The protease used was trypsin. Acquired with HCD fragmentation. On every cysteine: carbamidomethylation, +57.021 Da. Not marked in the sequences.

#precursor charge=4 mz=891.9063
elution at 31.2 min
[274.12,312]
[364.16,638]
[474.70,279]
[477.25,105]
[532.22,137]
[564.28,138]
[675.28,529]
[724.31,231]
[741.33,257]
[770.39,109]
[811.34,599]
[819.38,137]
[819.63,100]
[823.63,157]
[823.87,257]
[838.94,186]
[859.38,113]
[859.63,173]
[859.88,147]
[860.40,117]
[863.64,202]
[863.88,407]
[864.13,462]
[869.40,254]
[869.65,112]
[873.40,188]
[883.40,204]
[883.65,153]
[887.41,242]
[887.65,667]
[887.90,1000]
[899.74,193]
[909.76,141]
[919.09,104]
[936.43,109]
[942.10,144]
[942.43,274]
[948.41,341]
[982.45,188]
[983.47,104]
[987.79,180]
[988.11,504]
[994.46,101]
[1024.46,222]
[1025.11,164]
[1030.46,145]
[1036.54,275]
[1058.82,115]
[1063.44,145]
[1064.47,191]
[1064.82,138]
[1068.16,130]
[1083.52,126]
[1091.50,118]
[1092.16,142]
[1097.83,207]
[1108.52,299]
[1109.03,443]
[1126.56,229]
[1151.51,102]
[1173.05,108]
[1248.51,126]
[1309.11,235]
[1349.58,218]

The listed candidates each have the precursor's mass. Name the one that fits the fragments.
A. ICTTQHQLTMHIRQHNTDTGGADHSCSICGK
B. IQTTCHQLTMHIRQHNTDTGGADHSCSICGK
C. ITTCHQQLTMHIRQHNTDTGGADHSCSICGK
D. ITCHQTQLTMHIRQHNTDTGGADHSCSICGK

Option A, ICTTQHQLTMHIRQHNTDTGGADHSCSICGK.

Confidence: 0.99
Peaks accounted for:
- 887.90: parent-NH3 4+ M+1
- 887.65: parent-NH3 4+
- 364.16: y3
- 811.34: y7
- 675.28: y13 2+
- 864.13: y30 4+ M+2
- 1109.03: b18 2+ M+1
- 863.88: y30 4+ M+1
- 948.41: y8
- 274.12: b2
- 1108.52: b18 2+
- 474.70: y8 2+
- 942.43: y25 3+ M+1
- 741.33: b6
- 823.87: y29 4+ M+1
- 869.40: b7
- 887.41: parent-H2O 4+
- 1309.11: b23 2+
- 724.31: y6
- 1097.83: y29 3+
- 863.64: y30 4+
- 987.79: y26 3+
- 823.63: y29 4+
- 1063.44: y9
- 1030.46: y27 3+
- 942.10: y25 3+
- 564.28: y5
- 532.22: y9 2+
- 1083.52: b9
- 1248.51: y12
- 477.25: y4